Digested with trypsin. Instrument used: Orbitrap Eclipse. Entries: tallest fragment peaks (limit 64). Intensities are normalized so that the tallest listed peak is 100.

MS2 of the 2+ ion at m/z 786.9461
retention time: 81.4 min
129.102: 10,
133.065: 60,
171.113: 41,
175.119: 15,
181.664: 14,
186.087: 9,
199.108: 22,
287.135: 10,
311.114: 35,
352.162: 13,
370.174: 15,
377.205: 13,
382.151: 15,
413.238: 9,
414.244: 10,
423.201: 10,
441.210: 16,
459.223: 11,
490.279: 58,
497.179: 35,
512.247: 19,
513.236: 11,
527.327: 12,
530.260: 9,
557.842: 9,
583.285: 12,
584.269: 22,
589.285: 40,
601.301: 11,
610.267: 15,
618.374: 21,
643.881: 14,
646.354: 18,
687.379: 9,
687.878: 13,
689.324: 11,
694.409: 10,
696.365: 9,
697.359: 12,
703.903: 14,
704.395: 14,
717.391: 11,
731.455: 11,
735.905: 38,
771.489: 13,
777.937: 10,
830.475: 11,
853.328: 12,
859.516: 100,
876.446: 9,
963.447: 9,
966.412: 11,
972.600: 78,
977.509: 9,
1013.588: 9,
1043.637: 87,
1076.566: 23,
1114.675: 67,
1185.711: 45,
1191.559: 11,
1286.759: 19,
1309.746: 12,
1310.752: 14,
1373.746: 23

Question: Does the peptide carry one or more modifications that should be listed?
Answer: The answer is no.

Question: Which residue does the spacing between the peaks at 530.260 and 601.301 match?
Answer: The step is 71.041; alanine (A) has residue mass 71.037 and matches it.

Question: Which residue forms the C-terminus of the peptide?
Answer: Arginine, R.

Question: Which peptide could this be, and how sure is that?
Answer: ANTTAAALAGLKPAFR, very strong, 99%

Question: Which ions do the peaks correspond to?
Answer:
* 171.113 = int. GL
* 175.119 = y1
* 186.087 = b2
* 287.135 = b3
* 370.174 = b4-H2O
* 441.210 = b5-H2O
* 459.223 = b5
* 490.279 = y4
* 512.247 = b6-H2O
* 513.236 = b6-NH3
* 530.260 = b6
* 557.842 = y11^2
* 583.285 = b7-H2O
* 584.269 = b7-NH3
* 601.301 = b7
* 618.374 = y5
* 643.881 = y13^2
* 694.409 = y14^2
* 696.365 = b8-H2O
* 697.359 = b8-NH3
* 731.455 = y6
* 777.937 = prec-H2O^2
* 859.516 = y8
* 972.600 = y9
* 1043.637 = y10
* 1114.675 = y11
* 1185.711 = y12
* 1286.759 = y13

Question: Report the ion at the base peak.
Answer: At m/z 859.516 the ion is y8, which denotes the last 8 residues (AGLKPAFR), charge 1+.